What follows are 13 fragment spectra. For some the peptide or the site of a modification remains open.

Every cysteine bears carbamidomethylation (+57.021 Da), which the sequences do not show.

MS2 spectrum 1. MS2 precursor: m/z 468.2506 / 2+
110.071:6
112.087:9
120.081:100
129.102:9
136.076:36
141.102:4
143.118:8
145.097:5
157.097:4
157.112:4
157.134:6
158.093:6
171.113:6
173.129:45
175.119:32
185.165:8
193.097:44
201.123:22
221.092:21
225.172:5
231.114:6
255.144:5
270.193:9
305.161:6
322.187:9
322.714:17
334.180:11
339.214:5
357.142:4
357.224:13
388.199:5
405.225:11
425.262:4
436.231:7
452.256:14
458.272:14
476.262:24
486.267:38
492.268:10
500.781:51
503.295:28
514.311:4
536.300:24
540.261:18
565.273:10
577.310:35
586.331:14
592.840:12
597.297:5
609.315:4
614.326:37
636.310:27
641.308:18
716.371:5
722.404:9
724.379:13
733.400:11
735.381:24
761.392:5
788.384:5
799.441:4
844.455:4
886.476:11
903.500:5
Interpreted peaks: 120.081 = F immonium; 173.129 = a2; 175.119 = y1; 636.310 = y5; 735.381 = y6; 201.123 = b2; 565.273 = y4; 112.087 = R-NH3 immonium; 436.231 = y3; 158.093 = y1-NH3
First choice: SLVAEFNR
Confidence: 98%
Competing matches: nothing close
Formula: C41H66N12O13
Mass error: -0.6 ppm
Species: Homo sapiens
Neutral mass: 934.487 Da
Stretches of unproven order: S1-L2, F6-N7

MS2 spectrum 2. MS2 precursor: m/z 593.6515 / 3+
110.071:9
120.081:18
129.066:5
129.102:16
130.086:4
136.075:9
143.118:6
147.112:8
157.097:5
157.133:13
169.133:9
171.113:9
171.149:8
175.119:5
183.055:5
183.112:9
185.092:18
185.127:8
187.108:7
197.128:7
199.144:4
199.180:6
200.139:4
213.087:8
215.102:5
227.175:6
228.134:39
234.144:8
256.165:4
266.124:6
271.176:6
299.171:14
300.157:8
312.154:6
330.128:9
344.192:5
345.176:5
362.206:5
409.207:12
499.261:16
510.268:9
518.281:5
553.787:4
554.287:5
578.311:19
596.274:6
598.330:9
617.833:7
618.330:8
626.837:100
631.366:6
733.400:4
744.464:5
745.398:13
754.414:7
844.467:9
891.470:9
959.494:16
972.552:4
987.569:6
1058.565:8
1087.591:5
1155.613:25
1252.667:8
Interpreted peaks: 626.837 = y11^2+; 228.134 = b3; 1155.613 = y10; 578.311 = y10^2+; 120.081 = F immonium; 185.092 = int. DP-CO; 959.494 = y8; 499.261 = y4; 129.102 = y1-H2O; 299.171 = b4; 157.133 = int. AL-CO; 745.398 = y6; 409.207 = int. DPPV; 844.467 = y7; 169.133 = int. PV-CO; 598.330 = y5; 171.113 = int. VA; 110.071 = H immonium; 185.127 = int. AL; 234.144 = y2; 1252.667 = y11; 1058.565 = y9; 300.157 = int. ALD; 213.087 = int. DP; 618.330 = y11-NH3^2+; 147.112 = y1; 617.833 = y11-H2O^2+; 197.128 = int. PV; 187.108 = int. VD-CO; 312.154 = int. PVD; 143.118 = int. VA-CO; 271.176 = a4; 266.124 = int. HQ; 345.176 = y3-NH3; 362.206 = y3; 129.066 = b2; 215.102 = int. VD; 157.097 = int. GV; 344.192 = y3-H2O; 200.139 = a3; 130.086 = y1-NH3
First choice: AGVALDPPVDVFVHQSK
Confidence: 99%
Competing matches: nothing close
Formula: C81H127N21O24
Mass error: -2.0 ppm
Species: Homo sapiens
Neutral mass: 1777.933 Da
Stretches of unproven order: A1-G2, L5-D6

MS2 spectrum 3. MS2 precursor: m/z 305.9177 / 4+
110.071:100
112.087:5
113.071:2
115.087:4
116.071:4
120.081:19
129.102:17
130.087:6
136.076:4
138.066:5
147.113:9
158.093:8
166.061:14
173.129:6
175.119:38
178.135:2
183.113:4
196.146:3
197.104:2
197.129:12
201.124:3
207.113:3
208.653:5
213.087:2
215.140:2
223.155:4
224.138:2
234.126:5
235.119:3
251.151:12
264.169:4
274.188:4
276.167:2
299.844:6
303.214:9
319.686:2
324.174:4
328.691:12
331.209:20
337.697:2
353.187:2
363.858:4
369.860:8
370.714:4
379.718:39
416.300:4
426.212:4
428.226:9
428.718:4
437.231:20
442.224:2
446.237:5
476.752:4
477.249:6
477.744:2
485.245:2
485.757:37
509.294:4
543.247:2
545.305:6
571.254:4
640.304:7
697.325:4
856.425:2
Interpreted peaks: 110.071 = H immonium; 379.718 = y7^2+; 175.119 = y1; 485.757 = y9^2+; 437.231 = y8^2+; 331.209 = y3; 251.151 = b2; 428.226 = y4-H2O; 369.860 = y10^3+; 158.093 = y1-NH3; 640.304 = int. PDGRVD; 477.249 = y9-NH3^2+; 545.305 = y5; 446.237 = y4; 112.087 = R-NH3 immonium; 476.752 = y9-H2O^2+; 274.188 = y2; 324.174 = y9^3+; 223.155 = a2; 428.718 = y8-NH3^2+; 426.212 = int. PDGR; 370.714 = y7-H2O^2+; 235.119 = int. HP; 213.087 = int. PD; 856.425 = y8-NH3
First choice: IHPDGRVDGVR
Confidence: 99%
Competing matches: nothing close
Formula: C51H85N19O16
Mass error: -0.4 ppm
Species: Homo sapiens
Neutral mass: 1219.642 Da
Stretches of unproven order: G5-R6

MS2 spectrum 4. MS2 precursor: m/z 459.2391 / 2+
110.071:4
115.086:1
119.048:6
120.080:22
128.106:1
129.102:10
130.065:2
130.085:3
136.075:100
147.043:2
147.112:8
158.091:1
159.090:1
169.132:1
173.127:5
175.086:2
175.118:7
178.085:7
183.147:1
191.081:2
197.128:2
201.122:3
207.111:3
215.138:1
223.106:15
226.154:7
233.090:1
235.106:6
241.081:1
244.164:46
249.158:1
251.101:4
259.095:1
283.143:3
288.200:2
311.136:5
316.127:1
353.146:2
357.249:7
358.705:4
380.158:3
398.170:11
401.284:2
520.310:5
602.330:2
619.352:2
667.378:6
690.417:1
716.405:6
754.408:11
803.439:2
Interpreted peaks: 136.075 = Y immonium; 244.164 = y2; 120.080 = F immonium; 223.106 = a2; 754.408 = y6; 398.170 = b3; 129.102 = y1-H2O; 147.112 = y1; 226.154 = y2-H2O; 357.249 = y3; 667.378 = y5; 235.106 = int. SF; 311.136 = int. FY; 520.310 = y4; 251.101 = b2; 283.143 = int. FY-CO; 207.111 = int. SF-CO; 130.085 = y1-NH3; 380.158 = b3-H2O; 233.090 = b2-H2O
First choice: YSFYLPK
Confidence: 90%
Competing matches: nothing close
Formula: C47H64N8O11
Mass error: -6.3 ppm
Species: Homo sapiens
Neutral mass: 916.464 Da
Stretches of unproven order: none

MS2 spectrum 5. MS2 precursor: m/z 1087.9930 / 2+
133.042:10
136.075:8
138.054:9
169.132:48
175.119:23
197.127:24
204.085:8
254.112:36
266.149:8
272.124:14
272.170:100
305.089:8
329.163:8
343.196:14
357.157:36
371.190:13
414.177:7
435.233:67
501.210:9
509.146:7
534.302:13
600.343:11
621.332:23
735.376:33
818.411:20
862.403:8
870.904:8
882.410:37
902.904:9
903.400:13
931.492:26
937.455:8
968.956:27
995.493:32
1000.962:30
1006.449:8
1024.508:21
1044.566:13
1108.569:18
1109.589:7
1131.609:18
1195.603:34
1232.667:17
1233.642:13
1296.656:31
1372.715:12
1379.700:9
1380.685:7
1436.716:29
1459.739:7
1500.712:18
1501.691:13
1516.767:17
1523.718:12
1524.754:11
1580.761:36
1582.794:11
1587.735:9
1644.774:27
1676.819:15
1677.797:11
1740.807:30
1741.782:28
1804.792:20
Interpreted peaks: 272.170 = y2; 435.233 = y3; 169.132 = int. PV-CO; 882.410 = y7; 357.157 = int. PVC; 1580.761 = y15-CH4SO; 254.112 = b3-H2O; 1195.603 = y10; 735.376 = y6; 995.493 = y8; 1296.656 = y11; 1740.807 = y16-CH4SO; 1000.962 = y18^2+; 1436.716 = y13-CH4SO; 1644.774 = y15; 968.956 = y18-CH4SO^2+; 931.492 = y8-CH4SO; 197.127 = int. PV; 621.332 = y5; 175.119 = y1; 818.411 = y7-CH4SO; 1804.792 = y16; 1108.569 = y9; 1131.609 = y10-CH4SO; 1500.712 = y13; 272.124 = b3; 343.196 = a4; 534.302 = y4; 371.190 = b4; 903.400 = y16^2+ M+1; 133.042 = C(cam) immonium; 1587.735 = y14; 902.904 = y16^2+; 501.210 = int. PVCGS; 1379.700 = y12-CH4SO; 870.904 = y16-CH4SO^2+; 305.089 = int. CGS; 136.075 = Y immonium; 414.177 = int. PVCG
First choice: SSPVCGSGM(+15.99)TSLLM(+15.99)NSVYPR
Confidence: 99%
Competing matches: nothing close
Formula: C89H147N25O32S3
Mass error: -4.2 ppm
Species: Homo sapiens
Neutral mass: 2173.971 Da
Stretches of unproven order: G8-M9

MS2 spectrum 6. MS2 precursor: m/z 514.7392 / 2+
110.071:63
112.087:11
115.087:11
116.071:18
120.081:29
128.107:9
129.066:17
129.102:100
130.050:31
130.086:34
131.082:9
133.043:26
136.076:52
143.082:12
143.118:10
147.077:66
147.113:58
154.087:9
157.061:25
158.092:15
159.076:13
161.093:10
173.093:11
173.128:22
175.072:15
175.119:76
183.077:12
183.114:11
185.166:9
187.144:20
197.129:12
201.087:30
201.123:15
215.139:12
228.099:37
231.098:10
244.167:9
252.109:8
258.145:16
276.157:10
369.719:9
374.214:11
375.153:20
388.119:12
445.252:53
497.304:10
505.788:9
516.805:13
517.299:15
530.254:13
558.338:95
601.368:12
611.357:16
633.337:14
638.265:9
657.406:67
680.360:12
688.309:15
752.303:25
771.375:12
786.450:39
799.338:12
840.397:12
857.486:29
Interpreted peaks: 129.102 = y1-H2O; 147.113 = y1; 136.076 = Y immonium; 130.086 = y1-NH3; 133.043 = C(cam) immonium; 258.145 = y2-H2O; 517.299 = y5; 840.397 = y7; 680.360 = y6; 161.093 = a2; 276.157 = y2
First choice: STCYGAIEK
Confidence: 90%
Competing matches: nothing close
Formula: C43H69N11O16S
Mass error: -0.6 ppm
Species: Homo sapiens
Neutral mass: 1027.464 Da
Stretches of unproven order: S1-T2, G5-I7

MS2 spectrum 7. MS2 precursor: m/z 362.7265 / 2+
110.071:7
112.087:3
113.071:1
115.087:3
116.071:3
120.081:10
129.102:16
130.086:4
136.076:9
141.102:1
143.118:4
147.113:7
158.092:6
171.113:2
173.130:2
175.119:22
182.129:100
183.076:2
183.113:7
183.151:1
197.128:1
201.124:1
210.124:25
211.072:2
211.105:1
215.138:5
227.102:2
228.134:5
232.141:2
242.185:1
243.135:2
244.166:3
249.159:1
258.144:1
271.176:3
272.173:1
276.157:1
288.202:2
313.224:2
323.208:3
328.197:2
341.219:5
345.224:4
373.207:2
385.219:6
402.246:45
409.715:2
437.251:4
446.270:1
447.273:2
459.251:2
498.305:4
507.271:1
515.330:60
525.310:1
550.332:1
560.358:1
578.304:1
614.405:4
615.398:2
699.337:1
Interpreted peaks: 402.246 = y4; 175.119 = y1; 385.219 = y4-NH3; 158.092 = y1-NH3; 323.208 = b3; 112.087 = R-NH3 immonium; 232.141 = y2; 550.332 = b6
First choice: KPPAVGR
Confidence: 75%
Competing matches: nothing close
Neutral mass: 723.438 Da

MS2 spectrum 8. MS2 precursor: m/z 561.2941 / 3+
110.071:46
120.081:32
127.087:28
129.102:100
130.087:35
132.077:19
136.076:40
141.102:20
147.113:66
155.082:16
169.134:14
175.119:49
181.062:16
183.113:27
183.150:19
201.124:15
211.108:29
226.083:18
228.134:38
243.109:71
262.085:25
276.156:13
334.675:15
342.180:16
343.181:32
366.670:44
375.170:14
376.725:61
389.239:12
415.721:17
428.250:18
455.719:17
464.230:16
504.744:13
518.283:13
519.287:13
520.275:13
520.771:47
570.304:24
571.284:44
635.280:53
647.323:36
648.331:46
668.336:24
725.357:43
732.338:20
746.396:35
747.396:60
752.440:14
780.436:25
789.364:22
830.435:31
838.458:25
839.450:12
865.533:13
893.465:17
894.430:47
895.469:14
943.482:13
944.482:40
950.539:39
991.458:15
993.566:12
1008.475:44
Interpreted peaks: 129.102 = a2; 635.280 = y5; 175.119 = y1; 366.670 = y6^2+; 571.284 = y5-CH4SO; 725.357 = y7-CH4SO; 950.539 = b9; 780.436 = b7; 668.336 = y6-CH4SO; 570.304 = b5; 732.338 = y6; 752.440 = a7
First choice: VGERQPLLGPPESM(+15.99)R
Confidence: 90%
Competing matches: nothing close
Formula: C71H120N22O23S
Mass error: -0.8 ppm
Neutral mass: 1680.860 Da
Stretches of unproven order: V1-Q5, P6-L7, L8-G9, P11-M14

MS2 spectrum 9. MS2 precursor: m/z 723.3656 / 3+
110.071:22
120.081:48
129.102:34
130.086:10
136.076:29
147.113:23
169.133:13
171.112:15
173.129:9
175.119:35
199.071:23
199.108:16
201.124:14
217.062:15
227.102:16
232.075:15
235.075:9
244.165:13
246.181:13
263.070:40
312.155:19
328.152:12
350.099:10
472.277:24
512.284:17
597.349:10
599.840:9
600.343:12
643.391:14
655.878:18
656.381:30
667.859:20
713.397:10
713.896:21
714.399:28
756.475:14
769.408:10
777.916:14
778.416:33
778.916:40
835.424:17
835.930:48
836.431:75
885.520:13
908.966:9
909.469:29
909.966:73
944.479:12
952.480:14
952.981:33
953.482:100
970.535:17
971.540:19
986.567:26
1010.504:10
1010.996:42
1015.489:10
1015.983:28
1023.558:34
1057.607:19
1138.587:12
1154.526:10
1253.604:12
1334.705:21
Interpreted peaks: 175.119 = y1; 1023.558 = y9; 909.469 = y8-NH3; 110.071 = H immonium; 1334.705 = y12; 667.859 = y12^2+; 512.284 = y9^2+; 232.075 = b2; 1138.587 = y10; 597.349 = y5
First choice: ACVSM(+15.99)LGVPVDPDTLHATLR
Confidence: 90%
Competing matches: nothing close
Formula: C92H154N26O30S2
Mass error: -0.7 ppm
Species: Homo sapiens
Neutral mass: 2167.075 Da
Stretches of unproven order: A1-C2, V3-V8, P9-V10, P12-L15, H16-L19

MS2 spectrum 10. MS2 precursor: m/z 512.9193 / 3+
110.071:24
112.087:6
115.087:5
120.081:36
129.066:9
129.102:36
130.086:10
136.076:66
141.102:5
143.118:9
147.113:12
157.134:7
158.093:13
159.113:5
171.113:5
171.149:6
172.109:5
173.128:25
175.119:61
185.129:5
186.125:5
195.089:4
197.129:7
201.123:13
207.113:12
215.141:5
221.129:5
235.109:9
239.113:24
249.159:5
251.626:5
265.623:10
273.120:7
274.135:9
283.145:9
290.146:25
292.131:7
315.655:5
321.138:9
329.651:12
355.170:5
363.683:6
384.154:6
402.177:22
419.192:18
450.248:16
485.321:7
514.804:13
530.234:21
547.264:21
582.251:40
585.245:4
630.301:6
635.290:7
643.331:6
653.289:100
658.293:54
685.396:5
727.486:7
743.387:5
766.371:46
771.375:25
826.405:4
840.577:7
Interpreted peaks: 653.289 = y5; 136.076 = Y immonium; 175.119 = y1; 658.293 = b5; 766.371 = y6; 582.251 = y4; 290.146 = y2; 771.375 = b6; 239.113 = b2; 110.071 = H immonium; 402.177 = b3; 530.234 = b4; 419.192 = y3; 158.093 = y1-NH3; 207.113 = int. AY-CO; 329.651 = b5^2+; 265.623 = b4^2+; 235.109 = int. AY; 321.138 = b5-NH3^2+; 273.120 = y2-NH3; 292.131 = int. YQ; 157.134 = int. LA-CO; 630.301 = a5; 112.087 = R-NH3 immonium; 185.129 = int. LA; 743.387 = a6
First choice: THYQQLLAYEDR
Confidence: 99%
Competing matches: nothing close
Formula: C68H101N19O22
Mass error: -0.5 ppm
Species: Homo sapiens
Neutral mass: 1535.736 Da
Stretches of unproven order: T1-H2

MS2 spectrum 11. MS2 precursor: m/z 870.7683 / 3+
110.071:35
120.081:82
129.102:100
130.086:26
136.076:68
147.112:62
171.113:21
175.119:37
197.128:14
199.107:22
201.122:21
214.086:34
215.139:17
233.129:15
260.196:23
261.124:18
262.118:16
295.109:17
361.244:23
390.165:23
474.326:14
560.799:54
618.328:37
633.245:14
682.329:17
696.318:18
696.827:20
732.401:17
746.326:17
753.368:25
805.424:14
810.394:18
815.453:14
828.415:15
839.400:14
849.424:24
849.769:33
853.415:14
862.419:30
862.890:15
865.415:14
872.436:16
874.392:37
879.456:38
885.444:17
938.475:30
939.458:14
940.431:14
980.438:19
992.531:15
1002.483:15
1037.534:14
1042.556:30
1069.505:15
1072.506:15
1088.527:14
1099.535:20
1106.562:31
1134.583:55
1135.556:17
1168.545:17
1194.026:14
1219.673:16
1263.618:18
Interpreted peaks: 129.102 = y1-H2O; 120.081 = F immonium; 136.076 = Y immonium; 147.112 = y1; 879.456 = y7; 874.392 = b7; 110.071 = H immonium; 1106.562 = y9; 862.419 = y7-NH3; 130.086 = y1-NH3; 390.165 = int. PYE; 361.244 = y3; 260.196 = y2; 1099.535 = b9; 696.318 = b11^2+; 682.329 = b6-CH4SO; 746.326 = b6; 295.109 = b2; 732.401 = y6; 1219.673 = y10; 992.531 = y8; 1002.483 = b8; 633.245 = b5; 474.326 = y4; 815.453 = y7-CH4SO
First choice: FM(+15.99)NSHLQKPYEINLM(+15.99)EELTLK
Confidence: 99%
Competing matches: nothing close
Formula: C116H184N28O36S2
Mass error: -1.5 ppm
Species: Homo sapiens
Neutral mass: 2609.283 Da
Stretches of unproven order: F1-M2, N3-H5, Y10-E11

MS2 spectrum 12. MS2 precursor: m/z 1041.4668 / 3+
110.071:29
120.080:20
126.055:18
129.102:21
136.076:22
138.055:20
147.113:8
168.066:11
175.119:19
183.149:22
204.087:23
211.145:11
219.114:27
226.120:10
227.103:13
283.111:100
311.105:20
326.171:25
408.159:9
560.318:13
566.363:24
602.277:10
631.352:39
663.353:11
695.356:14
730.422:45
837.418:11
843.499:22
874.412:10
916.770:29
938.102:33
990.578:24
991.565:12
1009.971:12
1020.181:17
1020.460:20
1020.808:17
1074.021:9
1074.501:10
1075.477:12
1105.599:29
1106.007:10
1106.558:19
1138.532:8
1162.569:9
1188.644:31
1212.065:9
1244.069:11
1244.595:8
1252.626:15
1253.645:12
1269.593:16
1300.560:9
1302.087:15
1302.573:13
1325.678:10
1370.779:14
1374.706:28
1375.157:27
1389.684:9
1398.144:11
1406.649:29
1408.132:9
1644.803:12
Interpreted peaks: 283.111 = a2; 730.422 = y7; 631.352 = y6; 938.102 = y24^3+; 1188.644 = y11-CH4SO; 110.071 = H immonium; 1406.649 = y24^2+; 1105.599 = y10; 326.171 = int. PID; 990.578 = y9; 136.076 = Y immonium; 843.499 = y8; 183.149 = int. PI-CO; 120.080 = F immonium; 311.105 = b2; 175.119 = y1; 1252.626 = y11; 695.356 = y12^2+; 560.318 = y5; 1244.069 = y21^2+; 1398.144 = y24-NH3^2+; 663.353 = y12-CH4SO^2+; 211.145 = int. PI; 1106.007 = y19^2+; 1212.065 = y21-CH4SO^2+; 408.159 = b3; 1389.684 = y12
First choice: M(+15.99)YPIDFEKDDDSNFHM(+15.99)DFIVAASNLR
Confidence: 99%
Competing matches: nothing close
Formula: C137H200N34O46S2
Mass error: -0.4 ppm
Species: Homo sapiens
Neutral mass: 3121.379 Da
Stretches of unproven order: M1-Y2, I4-D5, F6-E7, K8-F14, A22-L25

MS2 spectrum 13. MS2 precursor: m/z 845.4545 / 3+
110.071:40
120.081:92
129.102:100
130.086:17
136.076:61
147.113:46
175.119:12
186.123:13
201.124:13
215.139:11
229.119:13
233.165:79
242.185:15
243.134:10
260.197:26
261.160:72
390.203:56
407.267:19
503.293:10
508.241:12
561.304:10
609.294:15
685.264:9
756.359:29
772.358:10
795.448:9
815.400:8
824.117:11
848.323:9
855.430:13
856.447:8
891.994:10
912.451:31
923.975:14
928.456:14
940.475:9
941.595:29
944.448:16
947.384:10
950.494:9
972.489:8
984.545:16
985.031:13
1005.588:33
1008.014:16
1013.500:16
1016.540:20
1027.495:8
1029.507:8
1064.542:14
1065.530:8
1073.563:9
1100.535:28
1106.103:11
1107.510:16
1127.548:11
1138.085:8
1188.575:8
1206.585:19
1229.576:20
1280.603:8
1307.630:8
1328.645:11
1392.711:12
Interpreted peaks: 129.102 = y1-H2O; 120.081 = F immonium; 233.165 = a2; 261.160 = b2; 390.203 = b3; 147.113 = y1; 110.071 = H immonium; 1005.588 = y9; 260.197 = y2; 1016.540 = y18^2+; 407.267 = y3; 130.086 = y1-NH3; 984.545 = y18-CH4SO^2+; 1008.014 = b18^2+; 242.185 = y2-H2O; 1064.542 = b19^2+; 923.975 = y16^2+; 186.123 = int. GK; 229.119 = int. DL; 201.124 = int. LS; 1392.711 = b12; 824.117 = p-CH4SO^3+; 215.139 = int. LE-CO; 243.134 = int. LE; 503.293 = b4; 950.494 = b8; 795.448 = y7; 1138.085 = b20^2+; 972.489 = b17^2+
First choice: FLEIGKFDLSQNHPLGM(+15.99)AIFLK
Confidence: 99%
Competing matches: nothing close
Formula: C119H184N28O31S
Mass error: +0.5 ppm
Species: Homo sapiens
Neutral mass: 2533.342 Da
Stretches of unproven order: F1-L2, G5-K6, F7-D8, L9-N12, P14-L15, G16-M17

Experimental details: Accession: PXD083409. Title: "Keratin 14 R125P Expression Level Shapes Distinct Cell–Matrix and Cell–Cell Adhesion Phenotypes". organism=Homo sapiens. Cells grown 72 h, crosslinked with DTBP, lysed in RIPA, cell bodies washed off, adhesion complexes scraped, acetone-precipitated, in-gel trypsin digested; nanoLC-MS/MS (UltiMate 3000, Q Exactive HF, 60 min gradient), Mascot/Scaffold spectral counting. Sample details: material: integrin adhesion complexes from keratinocytes; time: 72 h culture; extract: DTBP-crosslinked integrin adhesion complex isolation, in-gel trypsin digestion. Protease used: trypsin. MS instrument: Q Exactive HF.